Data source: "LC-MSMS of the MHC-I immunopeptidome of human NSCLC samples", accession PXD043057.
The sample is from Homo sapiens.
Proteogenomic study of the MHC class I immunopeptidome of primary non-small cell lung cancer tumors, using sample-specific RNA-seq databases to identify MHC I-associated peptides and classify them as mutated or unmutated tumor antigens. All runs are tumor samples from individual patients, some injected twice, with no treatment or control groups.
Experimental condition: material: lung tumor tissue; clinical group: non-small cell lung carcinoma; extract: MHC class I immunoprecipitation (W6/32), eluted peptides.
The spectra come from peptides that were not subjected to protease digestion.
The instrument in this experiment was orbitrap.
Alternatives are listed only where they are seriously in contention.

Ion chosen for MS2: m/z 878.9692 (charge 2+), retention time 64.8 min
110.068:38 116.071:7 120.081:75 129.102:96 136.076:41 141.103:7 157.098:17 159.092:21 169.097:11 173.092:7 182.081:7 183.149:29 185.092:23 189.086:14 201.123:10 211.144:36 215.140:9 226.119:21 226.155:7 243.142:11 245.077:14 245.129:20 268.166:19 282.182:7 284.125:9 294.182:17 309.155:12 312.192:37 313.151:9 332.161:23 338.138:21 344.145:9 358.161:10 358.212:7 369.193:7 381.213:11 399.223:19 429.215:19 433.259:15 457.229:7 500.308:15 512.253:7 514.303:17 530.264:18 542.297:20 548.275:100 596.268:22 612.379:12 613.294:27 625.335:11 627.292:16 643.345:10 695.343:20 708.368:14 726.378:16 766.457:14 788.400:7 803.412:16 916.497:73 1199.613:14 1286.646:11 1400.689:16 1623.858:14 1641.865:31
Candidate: KGPMFELLPGESNKIP
Match probability: 0.90
Modified residues: none; Intensity explained: 29%; Bonds covered: 6 of 15; From protein: Serglycin (SRGN, P10124); Measured neutral mass: 1755.924 Da; Order taken from the database: K1-L7, P9-E11, K14-I15
Peak annotations: y1 (116.071), b7 (803.412), b8 (916.497), b11 (1199.613), b12 (1286.646), b13 (1400.689), b15 (1641.865), y2-H2O (211.144), y7-H2O (726.378), b2-NH3 (169.097), b15-H2O (1623.858), internal LPG (268.166), internal PGE (284.125), internal PGESNK (613.294), immonium F (120.081)